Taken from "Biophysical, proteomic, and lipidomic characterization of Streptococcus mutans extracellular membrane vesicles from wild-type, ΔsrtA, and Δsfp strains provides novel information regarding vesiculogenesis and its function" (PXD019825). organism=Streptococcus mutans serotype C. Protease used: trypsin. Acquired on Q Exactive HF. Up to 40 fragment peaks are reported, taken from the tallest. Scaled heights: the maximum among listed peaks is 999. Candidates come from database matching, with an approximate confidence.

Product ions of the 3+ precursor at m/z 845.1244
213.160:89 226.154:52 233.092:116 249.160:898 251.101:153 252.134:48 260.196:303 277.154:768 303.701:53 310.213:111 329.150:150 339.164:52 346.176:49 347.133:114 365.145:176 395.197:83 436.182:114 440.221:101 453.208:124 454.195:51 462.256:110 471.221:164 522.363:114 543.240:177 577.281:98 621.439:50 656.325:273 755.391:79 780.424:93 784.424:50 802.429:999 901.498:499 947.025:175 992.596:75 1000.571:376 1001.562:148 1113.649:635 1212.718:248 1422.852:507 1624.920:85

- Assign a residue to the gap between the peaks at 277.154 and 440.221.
  The observed gap, 163.067, agrees with the residue mass of tyrosine (Y), 163.063.

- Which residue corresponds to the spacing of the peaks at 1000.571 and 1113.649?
  Observed 113.078, residue mass 113.084, matched to leucine or isoleucine (L/I).

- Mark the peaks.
  260.196	y(2)
462.256	y(4)
577.281	y(5)
802.429	y(7)
901.498	y(8)
1000.571	y(9)
1113.649	y(10)
1212.718	y(11)
1422.852	y(13)
277.154	b(2)
440.221	b(3)
784.424	y(7)-H2O
249.160	a(2)
213.160	LV internal
226.154	PK internal
233.092	YS-H2O internal
251.101	YS internal
310.213	PLV internal
347.133	YSN-H2O internal
365.145	YSN internal
471.221	PTASN internal
522.363	PLVLV internal
543.240	PKDSD internal
656.325	PKDSDI internal

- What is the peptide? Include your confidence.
  YLYSNPTASNPLVLVVPKDSDIK
Confidence: confident
Next best: -

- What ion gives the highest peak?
  That's y(7) at m/z 802.429, in other words the last 7 residues (PKDSDIK), charge 1+.

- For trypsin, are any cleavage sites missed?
  Missed cleavages: 1; C-terminal to K18.